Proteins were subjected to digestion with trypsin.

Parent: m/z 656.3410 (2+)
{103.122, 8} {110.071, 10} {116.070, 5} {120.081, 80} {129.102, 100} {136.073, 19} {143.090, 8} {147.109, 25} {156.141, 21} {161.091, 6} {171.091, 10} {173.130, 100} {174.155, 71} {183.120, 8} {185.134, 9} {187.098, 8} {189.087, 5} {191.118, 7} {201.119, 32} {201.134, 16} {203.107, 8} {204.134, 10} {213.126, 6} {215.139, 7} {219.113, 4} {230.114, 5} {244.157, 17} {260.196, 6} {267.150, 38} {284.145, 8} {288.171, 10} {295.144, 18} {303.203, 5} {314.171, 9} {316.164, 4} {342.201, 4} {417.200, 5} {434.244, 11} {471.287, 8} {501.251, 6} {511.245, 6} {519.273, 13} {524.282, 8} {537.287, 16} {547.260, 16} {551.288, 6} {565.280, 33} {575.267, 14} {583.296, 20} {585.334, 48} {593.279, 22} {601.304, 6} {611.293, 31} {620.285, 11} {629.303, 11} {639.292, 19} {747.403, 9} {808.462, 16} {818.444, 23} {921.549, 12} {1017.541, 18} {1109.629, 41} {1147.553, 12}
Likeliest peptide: FFAQAEALMVGK (almost certain)
Elemental formula: C61H94N14O16S
Share of listed intensity explained: 32%
Bond coverage: 6 of 11
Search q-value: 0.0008
Observed mass: 1310.667 Da
Order not shown by the fragments: A3-Q4, E6-L8, G11-K12
Fragment annotation: 120.081 imm F, 129.102 y1-H2O, 204.134 y2, 267.150 a2, 295.144 b2, 303.203 y3, 314.171 int(EAL), 434.244 y4, 565.280 b5, 747.403 y7, 818.444 y8, 1017.541 y10, 1147.553 b11-H2O